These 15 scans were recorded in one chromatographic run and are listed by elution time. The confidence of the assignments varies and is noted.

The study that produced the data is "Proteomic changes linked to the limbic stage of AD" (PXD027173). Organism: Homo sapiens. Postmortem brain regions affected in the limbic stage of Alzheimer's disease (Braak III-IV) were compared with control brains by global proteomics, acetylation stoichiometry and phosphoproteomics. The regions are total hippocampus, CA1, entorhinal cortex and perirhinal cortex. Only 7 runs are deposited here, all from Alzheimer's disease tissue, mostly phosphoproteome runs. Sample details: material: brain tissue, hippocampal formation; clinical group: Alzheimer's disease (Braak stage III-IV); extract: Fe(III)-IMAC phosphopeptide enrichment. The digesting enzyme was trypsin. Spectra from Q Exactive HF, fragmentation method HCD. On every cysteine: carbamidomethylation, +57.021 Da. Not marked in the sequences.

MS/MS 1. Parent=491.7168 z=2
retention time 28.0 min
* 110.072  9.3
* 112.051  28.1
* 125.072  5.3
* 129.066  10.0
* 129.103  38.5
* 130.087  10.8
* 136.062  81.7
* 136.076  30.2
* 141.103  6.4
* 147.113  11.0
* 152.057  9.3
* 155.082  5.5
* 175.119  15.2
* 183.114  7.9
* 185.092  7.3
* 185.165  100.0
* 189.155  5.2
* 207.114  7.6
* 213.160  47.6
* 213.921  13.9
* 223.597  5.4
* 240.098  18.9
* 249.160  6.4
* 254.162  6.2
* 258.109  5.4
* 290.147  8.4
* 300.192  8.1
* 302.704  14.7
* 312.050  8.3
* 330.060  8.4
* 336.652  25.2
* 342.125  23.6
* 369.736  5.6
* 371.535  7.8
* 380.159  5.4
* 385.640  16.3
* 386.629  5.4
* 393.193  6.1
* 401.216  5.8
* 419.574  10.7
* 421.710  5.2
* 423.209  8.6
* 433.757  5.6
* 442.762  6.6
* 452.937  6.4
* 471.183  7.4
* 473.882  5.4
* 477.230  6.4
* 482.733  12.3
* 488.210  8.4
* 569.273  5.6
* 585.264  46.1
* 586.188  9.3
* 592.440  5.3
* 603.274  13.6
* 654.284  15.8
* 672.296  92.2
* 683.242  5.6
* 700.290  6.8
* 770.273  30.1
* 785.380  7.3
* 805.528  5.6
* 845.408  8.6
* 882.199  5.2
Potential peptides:
1. VISPS[Phospho]EDR (confidence 0.99)
Monoisotopic mass: 981.4168 Da; Mass error: +2.2 ppm
Ions assigned: {"y1": 175.12, "SP internal": 185.09, "a2": 185.17, "b2": 213.16, "y2": 290.15, "b3": 300.19, "y6-H3PO4 2+": 336.65, "y5 2+": 342.13, "y6 2+": 385.64, "y7-H3PO4 2+": 393.19, "y4-H3PO4": 488.21, "y5-H3PO4": 585.26, "y4": 586.19, "y6-H3PO4": 672.30, "y5": 683.24, "y6": 770.27, "y7-H3PO4": 785.38}

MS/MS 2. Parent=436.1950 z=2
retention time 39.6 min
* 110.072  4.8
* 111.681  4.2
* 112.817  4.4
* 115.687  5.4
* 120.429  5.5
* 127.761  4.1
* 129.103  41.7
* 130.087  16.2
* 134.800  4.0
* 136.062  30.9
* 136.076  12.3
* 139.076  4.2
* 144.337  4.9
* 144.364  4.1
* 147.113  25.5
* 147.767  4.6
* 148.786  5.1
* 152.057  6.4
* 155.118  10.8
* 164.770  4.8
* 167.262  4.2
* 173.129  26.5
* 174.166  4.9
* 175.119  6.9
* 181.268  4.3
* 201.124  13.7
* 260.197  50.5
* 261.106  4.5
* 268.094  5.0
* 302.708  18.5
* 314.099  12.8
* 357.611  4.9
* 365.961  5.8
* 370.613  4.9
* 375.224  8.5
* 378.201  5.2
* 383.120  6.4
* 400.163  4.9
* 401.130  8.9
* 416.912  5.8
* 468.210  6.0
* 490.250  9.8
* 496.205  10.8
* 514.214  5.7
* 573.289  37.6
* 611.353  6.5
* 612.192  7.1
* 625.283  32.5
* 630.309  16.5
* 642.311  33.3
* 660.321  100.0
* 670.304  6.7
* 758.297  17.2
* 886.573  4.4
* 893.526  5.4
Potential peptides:
1. LST[Phospho]DDLK (confidence 0.98)
Monoisotopic mass: 870.3736 Da; Mass error: +2.1 ppm
Ions assigned: {"y1-H2O": 129.10, "y1-NH3": 130.09, "y1": 147.11, "a2": 173.13, "b2": 201.12, "y2": 260.20, "y3": 375.22, "y4": 490.25, "b5-H3PO4": 514.21, "y5-H3PO4": 573.29, "b5": 612.19, "y6-H3PO4": 660.32, "y6": 758.30}

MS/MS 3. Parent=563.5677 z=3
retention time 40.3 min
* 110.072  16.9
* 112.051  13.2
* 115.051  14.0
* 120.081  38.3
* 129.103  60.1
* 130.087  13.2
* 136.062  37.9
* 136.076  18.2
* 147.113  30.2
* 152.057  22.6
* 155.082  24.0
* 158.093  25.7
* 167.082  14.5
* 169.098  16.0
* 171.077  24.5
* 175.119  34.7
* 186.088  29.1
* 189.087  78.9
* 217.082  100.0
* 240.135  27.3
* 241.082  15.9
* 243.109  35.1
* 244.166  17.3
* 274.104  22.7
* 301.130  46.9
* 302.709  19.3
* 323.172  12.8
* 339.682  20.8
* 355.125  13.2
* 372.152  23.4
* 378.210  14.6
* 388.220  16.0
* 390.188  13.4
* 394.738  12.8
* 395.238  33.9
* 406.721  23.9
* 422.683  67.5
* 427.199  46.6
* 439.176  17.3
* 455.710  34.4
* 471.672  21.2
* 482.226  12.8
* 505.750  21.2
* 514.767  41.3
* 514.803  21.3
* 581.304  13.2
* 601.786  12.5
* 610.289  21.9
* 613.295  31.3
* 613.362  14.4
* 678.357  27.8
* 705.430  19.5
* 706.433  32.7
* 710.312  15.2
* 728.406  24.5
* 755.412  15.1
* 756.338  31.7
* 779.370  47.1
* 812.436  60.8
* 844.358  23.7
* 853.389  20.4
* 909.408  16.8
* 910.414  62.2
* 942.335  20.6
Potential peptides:
1. GGQEPAGAGSPS[Phospho]PPEDR (confidence 0.90)
Monoisotopic mass: 1687.6839 Da; Mass error: -1.6 ppm
Ions assigned: {"b2": 115.05, "y1-NH3": 158.09, "y1": 175.12, "b3": 243.11, "b4-NH3": 355.13, "b4": 372.15, "y7-H3PO4 2+": 390.19, "y7 2+": 439.18, "y13-H3PO4 2+": 610.29, "y5": 613.30, "y7-H3PO4": 779.37, "b11": 909.41}

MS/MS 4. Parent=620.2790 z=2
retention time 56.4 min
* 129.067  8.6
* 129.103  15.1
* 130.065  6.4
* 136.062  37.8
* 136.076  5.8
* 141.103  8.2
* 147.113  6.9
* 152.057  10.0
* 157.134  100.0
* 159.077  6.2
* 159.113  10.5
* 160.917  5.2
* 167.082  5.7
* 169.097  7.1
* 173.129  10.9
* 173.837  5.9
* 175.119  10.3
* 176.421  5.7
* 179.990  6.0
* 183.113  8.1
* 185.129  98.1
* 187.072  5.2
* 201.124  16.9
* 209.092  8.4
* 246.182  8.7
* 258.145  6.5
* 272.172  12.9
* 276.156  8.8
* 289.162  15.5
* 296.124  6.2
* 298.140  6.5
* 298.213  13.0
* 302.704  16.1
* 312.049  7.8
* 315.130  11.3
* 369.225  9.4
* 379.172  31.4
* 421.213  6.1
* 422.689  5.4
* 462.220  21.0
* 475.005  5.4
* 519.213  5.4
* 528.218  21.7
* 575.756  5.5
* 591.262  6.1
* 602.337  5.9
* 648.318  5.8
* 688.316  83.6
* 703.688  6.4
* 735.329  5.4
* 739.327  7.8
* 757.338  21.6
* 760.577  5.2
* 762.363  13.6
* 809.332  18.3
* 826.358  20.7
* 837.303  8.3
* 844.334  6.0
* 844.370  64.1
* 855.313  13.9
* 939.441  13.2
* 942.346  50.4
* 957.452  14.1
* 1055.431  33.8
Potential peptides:
1. ALLSS[Phospho]PEGEEK (confidence 0.99)
Monoisotopic mass: 1238.5432 Da; Mass error: +0.2 ppm
Ions assigned: {"y1-H2O": 129.10, "y1": 147.11, "a2": 157.13, "EG-CO internal": 159.08, "LS-CO internal": 173.13, "LS-H2O internal": 183.11, "b2": 185.13, "EG internal": 187.07, "LS internal": 201.12, "y2-H2O": 258.15, "y2": 276.16, "b3": 298.21, "y7-H3PO4 2+": 379.17, "y8-H3PO4 2+": 422.69, "y4": 462.22, "y9-H2O 2+": 519.21, "y9 2+": 528.22, "y10-H2O 2+": 575.76, "y5": 591.26, "y6": 688.32, "y7-H3PO4": 757.34, "y7-H2O": 837.30, "y8-H3PO4": 844.37, "y7": 855.31, "y8": 942.35, "y9-H3PO4": 957.45, "y9": 1055.43}

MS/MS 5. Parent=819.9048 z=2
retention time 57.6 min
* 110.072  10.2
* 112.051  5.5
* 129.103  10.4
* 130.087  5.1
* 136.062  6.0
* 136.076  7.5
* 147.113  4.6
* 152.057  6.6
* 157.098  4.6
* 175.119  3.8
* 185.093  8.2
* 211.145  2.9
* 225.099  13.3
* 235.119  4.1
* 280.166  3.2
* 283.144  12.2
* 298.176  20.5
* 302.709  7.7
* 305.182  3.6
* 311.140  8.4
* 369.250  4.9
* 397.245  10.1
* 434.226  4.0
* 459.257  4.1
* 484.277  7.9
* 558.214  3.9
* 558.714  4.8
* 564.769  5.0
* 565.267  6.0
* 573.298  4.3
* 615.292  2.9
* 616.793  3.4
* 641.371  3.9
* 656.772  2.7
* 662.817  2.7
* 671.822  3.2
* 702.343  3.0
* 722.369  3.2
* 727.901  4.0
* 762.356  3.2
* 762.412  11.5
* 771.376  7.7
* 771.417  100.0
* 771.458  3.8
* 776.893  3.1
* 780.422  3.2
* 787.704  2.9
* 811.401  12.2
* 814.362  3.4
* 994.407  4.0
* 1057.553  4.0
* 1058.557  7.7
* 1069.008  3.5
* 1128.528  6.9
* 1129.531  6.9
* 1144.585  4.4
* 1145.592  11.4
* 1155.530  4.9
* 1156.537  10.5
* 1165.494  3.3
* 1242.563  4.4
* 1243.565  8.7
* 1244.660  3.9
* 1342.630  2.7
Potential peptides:
1. SPLVSPSKS[Phospho]LEEGTK (confidence 0.75)
2. SPLVSPS[Phospho]KSLEEGTK (confidence 0.25)
The site of the modification is ambiguous.
Ions assigned under the best match: {"y1-H2O": 129.10, "y1-NH3": 130.09, "y1": 147.11, "a2": 157.10, "b2": 185.09, "b3-H2O": 280.17, "b3": 298.18, "y3": 305.18, "a4": 369.25, "b4": 397.25, "y4": 434.23, "b5": 484.28, "y10-H3PO4": 1057.55, "y11-H3PO4": 1144.59, "y10": 1155.53, "y11": 1242.56}

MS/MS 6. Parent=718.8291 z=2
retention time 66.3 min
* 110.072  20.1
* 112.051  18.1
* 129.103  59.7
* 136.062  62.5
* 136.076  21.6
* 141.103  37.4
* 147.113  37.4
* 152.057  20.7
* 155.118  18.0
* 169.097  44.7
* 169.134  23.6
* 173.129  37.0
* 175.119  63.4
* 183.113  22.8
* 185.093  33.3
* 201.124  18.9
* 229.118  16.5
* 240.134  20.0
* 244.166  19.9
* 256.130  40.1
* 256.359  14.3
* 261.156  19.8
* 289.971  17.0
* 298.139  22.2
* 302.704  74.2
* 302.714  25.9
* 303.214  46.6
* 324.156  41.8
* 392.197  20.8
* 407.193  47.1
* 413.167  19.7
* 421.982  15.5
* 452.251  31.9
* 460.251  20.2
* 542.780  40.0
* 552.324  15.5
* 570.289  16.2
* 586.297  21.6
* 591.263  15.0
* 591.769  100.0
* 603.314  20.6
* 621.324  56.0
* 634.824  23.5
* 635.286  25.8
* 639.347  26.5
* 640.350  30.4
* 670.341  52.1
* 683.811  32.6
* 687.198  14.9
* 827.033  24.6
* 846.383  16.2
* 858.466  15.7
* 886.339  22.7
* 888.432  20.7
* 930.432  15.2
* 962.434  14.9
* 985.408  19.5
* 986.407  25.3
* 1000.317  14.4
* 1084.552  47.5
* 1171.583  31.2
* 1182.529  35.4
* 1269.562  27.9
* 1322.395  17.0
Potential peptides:
1. APSPVVS[Phospho]PTEMNK (confidence 0.90)
2. APSPVVSPT[Phospho]EMNK (confidence 0.10)
The site of the modification is ambiguous.
Monoisotopic mass: 1435.6418 Da; Mass error: +1.3 ppm
Ions assigned under the best match: {"y1-H2O": 129.10, "a2": 141.10, "y1": 147.11, "b2": 169.10, "b3": 256.13, "y2": 261.16, "y3": 392.20, "b5": 452.25, "y10 2+": 591.26, "y7": 886.34, "y8": 985.41}

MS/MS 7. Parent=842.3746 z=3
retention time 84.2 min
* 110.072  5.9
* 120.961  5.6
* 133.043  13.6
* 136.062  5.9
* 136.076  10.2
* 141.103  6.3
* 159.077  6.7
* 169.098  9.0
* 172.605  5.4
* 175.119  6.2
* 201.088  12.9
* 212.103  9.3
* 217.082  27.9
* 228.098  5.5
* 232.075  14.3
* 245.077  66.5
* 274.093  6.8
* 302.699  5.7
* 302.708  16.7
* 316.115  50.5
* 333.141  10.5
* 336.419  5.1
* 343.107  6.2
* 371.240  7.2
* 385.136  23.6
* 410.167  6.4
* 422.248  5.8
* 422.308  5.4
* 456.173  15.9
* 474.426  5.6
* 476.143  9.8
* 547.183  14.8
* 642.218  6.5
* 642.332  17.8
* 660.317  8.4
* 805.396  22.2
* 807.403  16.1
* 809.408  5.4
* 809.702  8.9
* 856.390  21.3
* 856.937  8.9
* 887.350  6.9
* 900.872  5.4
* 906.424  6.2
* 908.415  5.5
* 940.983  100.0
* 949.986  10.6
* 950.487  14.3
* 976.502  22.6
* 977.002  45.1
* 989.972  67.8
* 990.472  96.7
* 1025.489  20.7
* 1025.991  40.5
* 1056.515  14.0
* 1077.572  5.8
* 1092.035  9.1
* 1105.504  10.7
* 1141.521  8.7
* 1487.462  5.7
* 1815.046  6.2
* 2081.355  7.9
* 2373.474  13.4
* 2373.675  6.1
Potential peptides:
1. DEACAPAVGALRPCAT[Phospho]YPQQNR (confidence 0.90)
Monoisotopic mass: 2524.0988 Da; Mass error: +1.2 ppm
Ions assigned: {"immonium C(cam)": 133.04, "immonium Y": 136.08, "AP-CO internal": 141.10, "AP internal": 169.10, "y1": 175.12, "EA internal": 201.09, "a2": 217.08, "AC internal": 232.08, "b2": 245.08, "b3": 316.12, "b4": 476.14, "b5": 547.18, "y5": 642.33, "y6": 805.40, "y14-H3PO4 2+": 807.40, "y14 2+": 856.39, "y15-H3PO4 2+": 856.94, "y17-H3PO4 2+": 940.98, "y18-H3PO4 2+": 976.50, "y18-H3PO4 2+ M+1": 977.00, "y17 2+": 989.97, "y17 2+ M+1": 990.47, "y18 2+": 1025.49, "y18 2+ M+1": 1025.99, "y19-H3PO4 2+": 1056.52, "y20-H3PO4 2+": 1092.04, "y19 2+": 1105.50}

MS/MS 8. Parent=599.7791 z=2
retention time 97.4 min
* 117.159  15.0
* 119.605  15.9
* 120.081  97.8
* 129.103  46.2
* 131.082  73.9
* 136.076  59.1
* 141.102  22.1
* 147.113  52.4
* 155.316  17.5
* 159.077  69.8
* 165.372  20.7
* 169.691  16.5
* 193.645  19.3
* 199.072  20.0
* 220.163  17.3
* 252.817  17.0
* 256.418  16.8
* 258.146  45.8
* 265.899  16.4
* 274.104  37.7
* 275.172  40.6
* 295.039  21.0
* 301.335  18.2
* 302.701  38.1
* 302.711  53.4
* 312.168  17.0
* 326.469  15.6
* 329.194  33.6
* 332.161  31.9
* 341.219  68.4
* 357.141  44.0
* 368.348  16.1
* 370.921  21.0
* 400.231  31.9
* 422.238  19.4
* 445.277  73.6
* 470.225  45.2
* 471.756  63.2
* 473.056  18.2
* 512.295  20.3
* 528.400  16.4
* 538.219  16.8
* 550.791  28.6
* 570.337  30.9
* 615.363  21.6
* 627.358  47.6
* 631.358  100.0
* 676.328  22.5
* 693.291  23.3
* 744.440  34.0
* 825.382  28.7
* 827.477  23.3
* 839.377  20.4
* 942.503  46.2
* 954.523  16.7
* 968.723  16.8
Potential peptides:
1. SADT[Phospho]LWGIQK (confidence 0.99)
Monoisotopic mass: 1197.5431 Da; Mass error: +0.5 ppm
Ions assigned: {"y1-H2O": 129.10, "a2": 131.08, "y1": 147.11, "b2": 159.08, "y2-NH3": 258.15, "b3": 274.10, "y2": 275.17, "b4-H3PO4": 357.14, "y4": 445.28, "b5-H3PO4": 470.23, "y8-H3PO4 2+": 471.76, "precursor-H3PO4 2+": 550.79, "y5": 631.36, "y6": 744.44, "y7-H3PO4": 827.48, "y8-H3PO4": 942.50}

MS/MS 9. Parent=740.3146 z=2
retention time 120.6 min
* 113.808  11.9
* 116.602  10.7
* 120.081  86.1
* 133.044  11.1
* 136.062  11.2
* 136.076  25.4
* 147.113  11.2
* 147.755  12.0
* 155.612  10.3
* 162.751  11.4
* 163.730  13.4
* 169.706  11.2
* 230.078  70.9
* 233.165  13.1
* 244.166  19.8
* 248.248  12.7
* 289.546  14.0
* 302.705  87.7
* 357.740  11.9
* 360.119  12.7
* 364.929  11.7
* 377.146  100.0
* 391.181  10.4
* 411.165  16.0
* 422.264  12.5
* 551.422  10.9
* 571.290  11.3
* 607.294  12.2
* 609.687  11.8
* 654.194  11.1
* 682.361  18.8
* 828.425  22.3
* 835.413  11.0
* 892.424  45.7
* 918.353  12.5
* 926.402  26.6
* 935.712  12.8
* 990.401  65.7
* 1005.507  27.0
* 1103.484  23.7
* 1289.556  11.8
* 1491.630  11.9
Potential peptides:
1. NDFLGM[Oxidation]VEFS[Phospho]PK (confidence 0.99)
Monoisotopic mass: 1478.6153 Da; Mass error: -0.4 ppm
Ions assigned: {"immonium F": 120.08, "y1": 147.11, "b2": 230.08, "y2": 244.17, "b3-NH3": 360.12, "b3": 377.15, "y3": 411.17, "y8-H3PO4": 892.42, "y8-CH4SO": 926.40, "y8": 990.40, "y9-H3PO4": 1005.51, "y9": 1103.48}

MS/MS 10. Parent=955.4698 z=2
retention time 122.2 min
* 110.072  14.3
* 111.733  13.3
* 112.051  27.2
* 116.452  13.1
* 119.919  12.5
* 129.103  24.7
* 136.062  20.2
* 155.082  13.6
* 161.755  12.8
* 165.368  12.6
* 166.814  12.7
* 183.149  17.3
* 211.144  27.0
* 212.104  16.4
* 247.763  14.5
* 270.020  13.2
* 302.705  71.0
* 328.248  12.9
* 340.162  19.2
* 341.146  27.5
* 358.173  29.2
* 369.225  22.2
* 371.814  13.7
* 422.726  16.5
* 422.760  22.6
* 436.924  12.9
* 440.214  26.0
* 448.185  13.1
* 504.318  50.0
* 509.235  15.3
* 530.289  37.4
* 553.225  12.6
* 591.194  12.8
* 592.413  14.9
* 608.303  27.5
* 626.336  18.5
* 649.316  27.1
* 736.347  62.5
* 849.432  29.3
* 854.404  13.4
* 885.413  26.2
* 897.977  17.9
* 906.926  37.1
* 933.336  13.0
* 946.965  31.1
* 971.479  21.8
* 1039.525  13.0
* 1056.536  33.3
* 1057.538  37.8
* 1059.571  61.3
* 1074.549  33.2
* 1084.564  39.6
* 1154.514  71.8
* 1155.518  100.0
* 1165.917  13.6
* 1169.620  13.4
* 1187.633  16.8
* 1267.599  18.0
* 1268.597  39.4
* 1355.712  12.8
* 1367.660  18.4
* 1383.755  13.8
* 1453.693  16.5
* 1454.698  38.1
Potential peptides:
1. QTQVSVLPEGGET[Phospho]PLFK (confidence 0.85)
2. QTQVS[Phospho]VLPEGGETPLFK (confidence 0.05)
The site of the modification is ambiguous.
Monoisotopic mass: 1908.9234 Da; Mass error: +0.9 ppm
Ions assigned under the best match: {"y1-H2O": 129.10, "b2-H2O": 212.10, "b3-H2O": 340.16, "b3-NH3": 341.15, "b3": 358.17, "b4-NH3": 440.21, "y4": 504.32, "precursor-NH3 2+": 946.97, "y10-H3PO4": 1056.54, "y10-H3PO4 M+1": 1057.54, "y10": 1154.51, "y10 M+1": 1155.52, "y11-H3PO4": 1169.62, "y11": 1267.60, "y13-H3PO4": 1355.71, "y13": 1453.69}

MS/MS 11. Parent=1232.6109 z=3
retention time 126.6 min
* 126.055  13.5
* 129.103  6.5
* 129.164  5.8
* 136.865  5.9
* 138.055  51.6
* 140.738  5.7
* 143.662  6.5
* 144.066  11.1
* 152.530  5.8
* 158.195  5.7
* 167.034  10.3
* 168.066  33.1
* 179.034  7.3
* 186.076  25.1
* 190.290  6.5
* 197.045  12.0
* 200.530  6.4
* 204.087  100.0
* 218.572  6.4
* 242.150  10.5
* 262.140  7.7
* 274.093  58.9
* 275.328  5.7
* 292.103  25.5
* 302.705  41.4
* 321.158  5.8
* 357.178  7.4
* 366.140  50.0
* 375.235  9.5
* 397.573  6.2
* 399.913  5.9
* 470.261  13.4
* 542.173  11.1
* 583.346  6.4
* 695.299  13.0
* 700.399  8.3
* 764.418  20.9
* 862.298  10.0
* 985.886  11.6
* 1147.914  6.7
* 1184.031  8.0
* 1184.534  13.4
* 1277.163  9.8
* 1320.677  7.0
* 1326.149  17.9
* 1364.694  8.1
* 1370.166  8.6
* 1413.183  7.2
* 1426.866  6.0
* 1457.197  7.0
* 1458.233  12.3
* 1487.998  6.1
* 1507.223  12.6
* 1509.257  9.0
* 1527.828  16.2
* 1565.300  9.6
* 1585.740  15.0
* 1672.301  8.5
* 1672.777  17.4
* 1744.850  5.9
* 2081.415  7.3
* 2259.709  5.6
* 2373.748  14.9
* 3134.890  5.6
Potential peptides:
1. IGALDLTTSSSPTTTTQSPAAS[Phospho]PPPHTGQIPLDLSR (confidence 0.25)
2. IGALDLTTSSSPTTTTQS[Phospho]PAASPPPHTGQIPLDLSR (confidence 0.10)
3. IGALDLTTSSS[Phospho]PTTTTQSPAASPPPHTGQIPLDLSR (confidence 0.10)
The site of the modification is ambiguous.
Ions assigned under the best match: {"b3": 242.15, "y3": 375.24, "b5": 470.26, "b6": 583.35, "y6": 700.40, "y14 2+": 764.42, "y14": 1527.83, "b18-H2O": 1744.85}

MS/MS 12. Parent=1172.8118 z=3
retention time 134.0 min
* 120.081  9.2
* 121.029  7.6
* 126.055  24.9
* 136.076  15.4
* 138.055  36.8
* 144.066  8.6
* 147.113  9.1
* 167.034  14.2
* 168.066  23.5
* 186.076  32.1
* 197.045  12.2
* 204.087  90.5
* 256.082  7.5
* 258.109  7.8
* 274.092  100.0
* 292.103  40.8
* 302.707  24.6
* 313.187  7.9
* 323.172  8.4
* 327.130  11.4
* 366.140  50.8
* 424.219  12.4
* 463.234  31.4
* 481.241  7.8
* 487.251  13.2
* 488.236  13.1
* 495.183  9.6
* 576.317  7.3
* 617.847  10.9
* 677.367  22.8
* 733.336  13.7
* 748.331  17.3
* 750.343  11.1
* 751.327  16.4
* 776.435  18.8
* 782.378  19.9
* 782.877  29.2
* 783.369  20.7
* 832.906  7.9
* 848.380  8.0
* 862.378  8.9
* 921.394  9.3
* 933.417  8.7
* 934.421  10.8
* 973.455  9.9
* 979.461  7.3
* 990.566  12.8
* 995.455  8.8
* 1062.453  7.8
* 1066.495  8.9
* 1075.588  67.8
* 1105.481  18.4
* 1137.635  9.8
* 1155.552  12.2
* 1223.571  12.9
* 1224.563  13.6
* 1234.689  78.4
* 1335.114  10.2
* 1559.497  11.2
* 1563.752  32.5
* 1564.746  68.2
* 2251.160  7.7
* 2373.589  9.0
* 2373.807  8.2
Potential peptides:
1. YEQDS[Phospho]GHDSGSEDACFDSSQPFTLVTIGMQK (confidence 0.30)
2. YEQDSGHDS[Phospho]GSEDACFDSSQPFTLVTIGMQK (confidence 0.25)
3. YEQDSGHDSGSEDACFDS[Phospho]SQPFTLVTIGMQK (confidence 0.15)
4. YEQDSGHDSGS[Phospho]EDACFDSSQPFTLVTIGMQK (confidence 0.15)
The site of the modification is ambiguous.
Ions assigned under the best match: {"immonium F": 120.08, "immonium Y": 136.08, "y1": 147.11, "y4": 463.23, "y5": 576.32, "y11 2+": 617.85, "y6": 677.37, "y7": 776.44, "y9": 990.57, "y10": 1137.64, "y11": 1234.69}

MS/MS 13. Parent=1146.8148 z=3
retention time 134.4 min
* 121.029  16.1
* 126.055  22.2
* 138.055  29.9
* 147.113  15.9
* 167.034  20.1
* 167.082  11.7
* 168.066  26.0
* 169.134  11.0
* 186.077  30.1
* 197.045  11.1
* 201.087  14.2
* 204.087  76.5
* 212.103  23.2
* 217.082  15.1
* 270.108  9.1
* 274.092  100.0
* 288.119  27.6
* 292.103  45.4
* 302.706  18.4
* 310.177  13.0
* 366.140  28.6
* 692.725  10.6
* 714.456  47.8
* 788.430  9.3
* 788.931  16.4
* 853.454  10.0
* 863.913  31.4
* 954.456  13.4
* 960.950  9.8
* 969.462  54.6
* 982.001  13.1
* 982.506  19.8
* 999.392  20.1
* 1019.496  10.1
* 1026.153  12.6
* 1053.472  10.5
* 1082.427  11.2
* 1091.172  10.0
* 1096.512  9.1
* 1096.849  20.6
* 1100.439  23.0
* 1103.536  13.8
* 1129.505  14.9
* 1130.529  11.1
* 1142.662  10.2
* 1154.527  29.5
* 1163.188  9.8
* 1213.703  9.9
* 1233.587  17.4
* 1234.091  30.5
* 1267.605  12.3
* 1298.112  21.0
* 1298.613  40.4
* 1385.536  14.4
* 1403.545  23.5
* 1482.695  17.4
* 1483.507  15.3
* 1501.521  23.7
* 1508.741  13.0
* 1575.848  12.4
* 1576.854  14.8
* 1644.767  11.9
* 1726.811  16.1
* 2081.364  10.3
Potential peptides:
1. GDEDT[Phospho]KDDSEETVPNPFSQLTDQELEEYK (confidence 0.45)
2. GDEDTKDDS[Phospho]EETVPNPFSQLTDQELEEYK (confidence 0.40)
The site of the modification is ambiguous.
Ions assigned under the best match: {"y1": 147.11, "y2": 310.18, "b12-H2O 2+": 692.73, "y14 2+": 863.91, "y16-NH3 2+": 960.95, "y16 2+": 969.46, "y8": 1053.47, "y9": 1154.53, "y10": 1267.61, "b13-H3PO4": 1403.55, "y12": 1482.70, "b13-H2O": 1483.51, "b13": 1501.52, "y14": 1726.81}

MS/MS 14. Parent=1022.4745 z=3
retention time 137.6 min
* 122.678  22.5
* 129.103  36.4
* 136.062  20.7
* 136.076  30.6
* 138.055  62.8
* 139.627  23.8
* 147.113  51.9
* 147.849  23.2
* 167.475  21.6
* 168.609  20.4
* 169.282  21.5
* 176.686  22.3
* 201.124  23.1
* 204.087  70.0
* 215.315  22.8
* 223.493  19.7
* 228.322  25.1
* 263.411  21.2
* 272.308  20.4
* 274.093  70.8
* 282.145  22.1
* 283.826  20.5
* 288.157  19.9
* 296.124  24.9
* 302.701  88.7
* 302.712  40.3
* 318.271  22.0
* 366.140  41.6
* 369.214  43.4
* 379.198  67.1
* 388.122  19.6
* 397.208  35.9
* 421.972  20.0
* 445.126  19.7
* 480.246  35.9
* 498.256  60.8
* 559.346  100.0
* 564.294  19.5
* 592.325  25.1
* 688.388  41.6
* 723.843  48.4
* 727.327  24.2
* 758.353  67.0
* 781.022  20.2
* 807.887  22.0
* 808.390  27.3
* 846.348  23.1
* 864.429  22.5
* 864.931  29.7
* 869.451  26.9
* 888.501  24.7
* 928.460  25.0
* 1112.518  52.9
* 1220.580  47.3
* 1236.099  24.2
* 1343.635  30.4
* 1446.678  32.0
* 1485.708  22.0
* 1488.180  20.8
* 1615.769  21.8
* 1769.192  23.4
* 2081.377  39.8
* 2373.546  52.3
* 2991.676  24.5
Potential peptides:
1. [Gln->pyro-Glu]-QVSVTNDGSQLGALVS[Phospho]PECGDLSEPTTLK (confidence 0.90)
Monoisotopic mass: 3064.3948 Da; Mass error: +2.2 ppm
Ions assigned: {"y1-H2O": 129.10, "y1": 147.11, "SVT internal": 288.16, "a4": 369.21, "b4-H2O": 379.20, "b4": 397.21, "b5-H2O": 480.25, "b5": 498.26, "y5": 559.35, "y6": 688.39, "y13 2+": 723.84, "b7": 727.33, "y14-H3PO4 2+": 758.35, "y15-H3PO4 2+": 807.89, "y15-H3PO4 2+ M+1": 808.39, "y16-H3PO4 2+": 864.43, "y16-H3PO4 2+ M+1": 864.93, "y8": 888.50, "y18-H3PO4 2+": 928.46, "b11": 1112.52, "y11": 1220.58, "y13": 1446.68}

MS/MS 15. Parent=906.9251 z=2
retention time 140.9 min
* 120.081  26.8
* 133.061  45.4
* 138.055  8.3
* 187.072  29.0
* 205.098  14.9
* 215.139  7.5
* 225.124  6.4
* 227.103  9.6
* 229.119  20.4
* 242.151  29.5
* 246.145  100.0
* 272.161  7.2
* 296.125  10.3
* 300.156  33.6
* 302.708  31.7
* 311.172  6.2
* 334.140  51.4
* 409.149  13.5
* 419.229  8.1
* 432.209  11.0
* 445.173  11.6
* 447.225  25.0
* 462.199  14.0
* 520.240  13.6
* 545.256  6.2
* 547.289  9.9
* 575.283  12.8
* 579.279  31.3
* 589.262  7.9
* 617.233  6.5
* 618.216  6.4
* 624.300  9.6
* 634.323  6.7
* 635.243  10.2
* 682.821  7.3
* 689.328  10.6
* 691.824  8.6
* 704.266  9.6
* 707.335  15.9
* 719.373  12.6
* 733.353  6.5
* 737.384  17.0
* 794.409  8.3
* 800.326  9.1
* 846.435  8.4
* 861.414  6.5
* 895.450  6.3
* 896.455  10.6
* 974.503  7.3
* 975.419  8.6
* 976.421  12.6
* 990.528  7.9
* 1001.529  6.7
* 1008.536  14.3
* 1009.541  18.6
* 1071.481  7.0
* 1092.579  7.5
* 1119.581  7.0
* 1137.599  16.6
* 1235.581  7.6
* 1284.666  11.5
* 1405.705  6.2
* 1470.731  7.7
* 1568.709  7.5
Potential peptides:
1. EINAAHAILS[Phospho]DS[Phospho]KKR (confidence 0.60)
Ions assigned: {"a2": 215.14, "b2-H2O": 225.12, "y9 2+": 589.26, "b7-H2O": 689.33, "b7": 707.34, "y7-H3PO4": 895.45, "y7-H2O": 975.42, "y8-H3PO4": 1008.54}